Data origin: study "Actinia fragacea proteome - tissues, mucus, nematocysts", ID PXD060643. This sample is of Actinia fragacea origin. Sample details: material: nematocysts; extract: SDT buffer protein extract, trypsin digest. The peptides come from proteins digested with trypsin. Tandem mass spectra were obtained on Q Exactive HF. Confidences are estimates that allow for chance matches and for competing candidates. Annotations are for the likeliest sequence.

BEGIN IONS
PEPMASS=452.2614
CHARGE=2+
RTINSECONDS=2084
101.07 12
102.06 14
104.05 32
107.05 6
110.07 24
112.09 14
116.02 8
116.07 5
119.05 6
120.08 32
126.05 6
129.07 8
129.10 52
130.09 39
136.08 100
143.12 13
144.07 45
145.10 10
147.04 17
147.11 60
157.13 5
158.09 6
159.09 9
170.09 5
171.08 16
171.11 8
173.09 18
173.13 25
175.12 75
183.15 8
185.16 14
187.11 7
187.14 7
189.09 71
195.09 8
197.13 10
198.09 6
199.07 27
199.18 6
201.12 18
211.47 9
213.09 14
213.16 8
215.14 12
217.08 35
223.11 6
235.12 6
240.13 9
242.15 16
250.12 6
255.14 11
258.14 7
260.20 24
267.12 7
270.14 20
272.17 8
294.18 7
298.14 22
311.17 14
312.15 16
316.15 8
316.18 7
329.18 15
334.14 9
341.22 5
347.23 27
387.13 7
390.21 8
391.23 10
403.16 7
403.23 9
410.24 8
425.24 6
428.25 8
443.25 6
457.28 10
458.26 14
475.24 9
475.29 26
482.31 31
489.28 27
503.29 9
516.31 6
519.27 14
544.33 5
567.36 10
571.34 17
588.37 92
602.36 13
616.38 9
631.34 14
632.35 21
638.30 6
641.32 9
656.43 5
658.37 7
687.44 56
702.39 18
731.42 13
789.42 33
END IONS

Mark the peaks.
Q immonium = 101.07, y1-H2O = 129.10, y1-NH3 = 130.09, y1 = 147.11, a2 = 189.09, b2-H2O = 199.07, b2 = 217.08, y2 = 260.20, b3-H2O = 298.14, internal-LQS-H2O = 311.17, b3 = 316.15, internal-LQS = 329.18, internal-VLQ = 341.22, y3 = 347.23, internal-VLQS = 428.25, prec-H2O²⁺ = 443.25, y4-H2O = 457.28, y4-NH3 = 458.26, y4 = 475.29, y5-NH3 = 571.34, y5 = 588.37, y6 = 687.44

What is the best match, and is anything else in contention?
DTVLQSIK
Match probability: 0.99

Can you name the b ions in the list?
b2 and b3.

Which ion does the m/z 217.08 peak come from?
mz=217.08; ion=b2; description=the first 2 residues (DT), charge 1+

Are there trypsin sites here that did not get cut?
Missed cleavages: none.